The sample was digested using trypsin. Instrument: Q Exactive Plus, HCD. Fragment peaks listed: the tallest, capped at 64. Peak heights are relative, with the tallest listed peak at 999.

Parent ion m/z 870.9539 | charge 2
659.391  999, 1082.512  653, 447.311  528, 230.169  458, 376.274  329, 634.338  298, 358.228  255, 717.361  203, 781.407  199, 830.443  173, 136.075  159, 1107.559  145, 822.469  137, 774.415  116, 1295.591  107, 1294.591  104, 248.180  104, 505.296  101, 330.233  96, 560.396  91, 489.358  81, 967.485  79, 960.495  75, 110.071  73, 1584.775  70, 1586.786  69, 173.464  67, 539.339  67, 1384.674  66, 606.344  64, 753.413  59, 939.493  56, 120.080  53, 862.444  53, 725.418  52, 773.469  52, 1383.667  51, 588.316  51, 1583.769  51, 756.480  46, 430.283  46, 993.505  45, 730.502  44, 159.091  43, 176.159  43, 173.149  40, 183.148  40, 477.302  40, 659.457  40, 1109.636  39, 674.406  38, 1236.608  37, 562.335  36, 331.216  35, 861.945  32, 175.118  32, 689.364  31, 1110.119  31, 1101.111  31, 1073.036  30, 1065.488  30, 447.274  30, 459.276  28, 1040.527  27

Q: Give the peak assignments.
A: y_1 = 376.27, y_2 = 447.31, y_3 = 562.34, y_4 = 659.39, y_5 = 774.42, y_6 = 960.50, y_7 = 1107.56, y_8 = 1236.61, y_9 = 1383.67, b_1 = 358.23, b_2 = 505.30, b_3 = 634.34, b_4 = 781.41, b_5 = 967.49, b_6 = 1082.51, b_8 = 1294.59, y_2-NH3 = 430.28, b_6-NH3 = 1065.49, a_1 = 330.23, a_2 = 477.30, a_3 = 606.34, a_4 = 753.41, a_5 = 939.49, parent-H2O^2 = 861.95, parent-NH3^2 = 862.44, immonium F = 120.08, immonium W = 159.09, tag ion = 230.17, b_8 isotope = 1295.59, y_9 isotope = 1384.67

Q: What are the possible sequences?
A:
1. (tmt)-QFEFWDPDAK(tmt) 99%

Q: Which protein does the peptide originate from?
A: Splicing factor 3a subunit 2-like protein (CTHT_0034960, G0S6H7, Chaetomium thermophilum), residues 212 to 221.

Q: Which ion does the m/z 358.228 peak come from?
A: The peak at m/z 358.228 is assigned to b_1, which represents the first residue (Q), charge 1+.

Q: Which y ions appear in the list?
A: y1, y2, y3, y4, y5, y6, y7, y8 and y9.